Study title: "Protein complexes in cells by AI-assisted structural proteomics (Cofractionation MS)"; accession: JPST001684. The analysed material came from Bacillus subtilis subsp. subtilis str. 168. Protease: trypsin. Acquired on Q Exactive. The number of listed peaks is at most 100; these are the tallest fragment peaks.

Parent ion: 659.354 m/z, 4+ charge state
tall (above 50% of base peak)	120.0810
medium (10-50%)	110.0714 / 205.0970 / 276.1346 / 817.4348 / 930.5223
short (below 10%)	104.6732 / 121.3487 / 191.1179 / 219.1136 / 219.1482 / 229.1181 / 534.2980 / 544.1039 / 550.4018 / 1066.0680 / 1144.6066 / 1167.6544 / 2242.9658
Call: FGAFVEIFSGKDGLVHISELALER - 60%; else anything else - 40%
Measured neutral mass: 2633.387 Da
Identified fragments:
- 110.0714: imm. H
- 120.0810: imm. F
- 191.1179: int AF-CO
- 205.0970: b2
- 219.1136: int AF
- 229.1181: int VE
- 276.1346: b3
- 534.2980: y9^2+
- 817.4348: y7
- 930.5223: y8